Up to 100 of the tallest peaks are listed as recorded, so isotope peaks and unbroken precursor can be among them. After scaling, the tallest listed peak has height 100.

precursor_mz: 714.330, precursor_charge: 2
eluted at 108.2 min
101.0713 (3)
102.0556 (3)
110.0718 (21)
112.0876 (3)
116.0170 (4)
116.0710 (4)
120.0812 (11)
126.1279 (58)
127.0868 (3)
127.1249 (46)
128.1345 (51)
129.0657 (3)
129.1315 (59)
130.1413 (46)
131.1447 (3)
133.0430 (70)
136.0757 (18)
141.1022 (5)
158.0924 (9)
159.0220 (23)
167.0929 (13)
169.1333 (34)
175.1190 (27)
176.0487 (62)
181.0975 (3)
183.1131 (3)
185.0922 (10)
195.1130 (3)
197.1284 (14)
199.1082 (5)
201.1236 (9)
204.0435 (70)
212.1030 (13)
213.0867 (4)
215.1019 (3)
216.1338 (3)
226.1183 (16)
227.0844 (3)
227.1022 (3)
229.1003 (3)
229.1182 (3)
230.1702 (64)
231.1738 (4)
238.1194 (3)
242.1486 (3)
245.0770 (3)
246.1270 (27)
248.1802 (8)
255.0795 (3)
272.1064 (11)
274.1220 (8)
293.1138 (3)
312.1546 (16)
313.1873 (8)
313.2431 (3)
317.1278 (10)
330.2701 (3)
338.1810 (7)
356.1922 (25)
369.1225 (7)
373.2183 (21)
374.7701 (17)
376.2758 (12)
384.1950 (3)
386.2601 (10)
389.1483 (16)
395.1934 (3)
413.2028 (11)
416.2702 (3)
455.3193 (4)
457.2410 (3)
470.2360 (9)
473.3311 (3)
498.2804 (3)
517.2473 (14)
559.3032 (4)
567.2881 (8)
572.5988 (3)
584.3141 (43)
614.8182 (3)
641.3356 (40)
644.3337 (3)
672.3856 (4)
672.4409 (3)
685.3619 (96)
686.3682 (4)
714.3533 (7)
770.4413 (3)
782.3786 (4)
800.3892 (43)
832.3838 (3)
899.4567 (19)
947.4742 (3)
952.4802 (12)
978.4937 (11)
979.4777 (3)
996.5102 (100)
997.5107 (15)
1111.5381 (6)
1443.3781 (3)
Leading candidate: [+43.0058]-C[+57.0215]LDPVDTPNPTR
Estimated probability: 99%
Modified residues: carbamylation on the N-terminus and carbamidomethylation on C1 | Elemental formula: C58H94N18O22S | Monoisotopic mass: 1426.6511 Da | Matched intensity: 45% | From protein: Antileukoproteinase (SLPI, P03973) | Protein positions: 72-83 | Protein's organism: Homo sapiens | Measured neutral mass: 1426.645 Da | Order taken from the database: P8-N9, P10-T11
Peaks accounted for: 112.0876: immonium R-NH3; 133.0430: immonium C(cam); 158.0924: y1-NH3+; 175.1190: y1+; 176.0487: a1+; 204.0435: b1+; 312.1546: DPV internal; 317.1278: b2+; 356.1922: y3-NH3+; 373.2183: y3+; 413.2028: PVDT internal; 470.2360: y4-NH3+; 567.2881: y5-NH3+; 584.3141: y5+; 685.3619: y6+; 686.3682: y6+ iso1; 782.3786: y7-H2O+; 800.3892: y7+; 899.4567: y8+; 978.4937: y9-H2O+; 979.4777: y9-NH3+; 996.5102: y9+; 997.5107: y9+ iso1; 1111.5381: y10+

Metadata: Source organism: Homo sapiens. A parallel-group case-control clinical study asked how the transitions from chronic cigarette smoke exposure to early COPD are reflected in the induced sputum proteome. Age- and gender-matched current healthy smokers, current-smoker COPD patients, former smokers and never smokers were sampled. Cell-free sputum supernatants were quantified by isobaric (TMT) labelling, with matched sets multiplexed per run and acquired in two modes. The sample: material: induced sputum supernatant. Enzymatic digestion was performed using trypsin. The spectra were recorded with HCD fragmentation.